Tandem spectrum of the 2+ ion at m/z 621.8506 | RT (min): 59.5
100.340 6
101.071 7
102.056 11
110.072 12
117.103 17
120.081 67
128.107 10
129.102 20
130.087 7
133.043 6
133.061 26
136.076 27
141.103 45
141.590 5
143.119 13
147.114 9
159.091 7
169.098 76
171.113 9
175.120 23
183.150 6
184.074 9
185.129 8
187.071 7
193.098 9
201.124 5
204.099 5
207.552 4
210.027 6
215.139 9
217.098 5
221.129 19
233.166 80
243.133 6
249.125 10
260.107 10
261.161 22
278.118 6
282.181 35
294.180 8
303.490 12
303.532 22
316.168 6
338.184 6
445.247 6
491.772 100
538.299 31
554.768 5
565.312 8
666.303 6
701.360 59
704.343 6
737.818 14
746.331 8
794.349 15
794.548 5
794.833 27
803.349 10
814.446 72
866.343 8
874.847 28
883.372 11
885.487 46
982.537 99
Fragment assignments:
175.120: y1
338.184: y2
538.299: y4
701.360: y5
814.446: y6
885.487: y7
982.537: y8
491.772: y8^2
565.312: y9^2
261.161: b2
233.166: a2
141.103: int(PA-CO)
169.098: int(PA)
185.129: int(AL)
201.124: int(SL)
282.181: int(PAL)
316.168: int(FPA)
445.247: int(PALY)
120.081: F immonium
136.076: Y immonium
Candidates:
#1 LFPALYSLYR: very strong, 99%
Chemical formula: C62H91N13O14; Theoretical neutral mass: 1241.6808 Da; Mass error: +4.7 ppm; Share of listed intensity explained: 64%; Bond coverage: 8 of 9; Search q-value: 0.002; Observed mass: 1241.687 Da

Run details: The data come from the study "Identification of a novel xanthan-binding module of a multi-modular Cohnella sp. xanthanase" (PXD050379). Sample species: Cohnella sp. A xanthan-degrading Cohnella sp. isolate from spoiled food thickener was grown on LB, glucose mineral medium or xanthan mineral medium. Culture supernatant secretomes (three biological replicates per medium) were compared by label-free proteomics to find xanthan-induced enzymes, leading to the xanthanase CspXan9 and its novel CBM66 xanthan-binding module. Culture supernatants in LDS buffer, short NuPAGE run, in-gel trypsin digestion; nanoLC C18 110 min gradient on Q Exactive HF-X, positive DDA HCD; MaxQuant LFQ. Sample conditions: strain: 56 VKM B-36720; genome: JAZDQE000000000; material: culture supernatant (secretome); extract: in-gel tryptic digest. Enzymatic digestion was performed using trypsin. MS2 fragmentation method: HCD.